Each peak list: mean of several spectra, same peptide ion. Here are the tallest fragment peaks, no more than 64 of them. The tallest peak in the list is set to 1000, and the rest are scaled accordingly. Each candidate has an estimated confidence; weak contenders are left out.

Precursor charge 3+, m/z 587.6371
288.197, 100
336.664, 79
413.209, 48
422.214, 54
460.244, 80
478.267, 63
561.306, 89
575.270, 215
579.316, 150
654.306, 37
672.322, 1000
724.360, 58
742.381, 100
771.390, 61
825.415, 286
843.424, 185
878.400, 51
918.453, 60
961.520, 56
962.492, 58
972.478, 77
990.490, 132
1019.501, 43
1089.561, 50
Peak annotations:
mz,ion
288.197,y2+ +LR
460.244,y4+ +GD
575.270,y5+ +N[Deamidated]
672.322,y6+ +P
336.664,y6++
771.390,y7+ +V
918.453,y8+ +F
1019.501,y9+ +T
478.267,b4+
579.316,b5+ +T
742.381,b6+ +Y
843.424,b7+ +T
422.214,b7++
990.490,b8+ +F
1089.561,b9+ +V
654.306,y6-H2O+
561.306,b5-H2O+
724.360,b6-H2O+
825.415,b7-H2O+
413.209,b7-H2O++
972.478,b8-H2O+
962.492,a8+
Call: HIVQTYTFVPN[Deamidated]GDLR
How sure: near certain, 99%
Other possibilities: none
Mods: deamidation on N11; Molecular formula: C80H121N21O24; Calculated mass: 1759.8893 Da; Bonds covered: 9 of 14

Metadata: Sample: Zea mays. Peptide fragmentation: CID.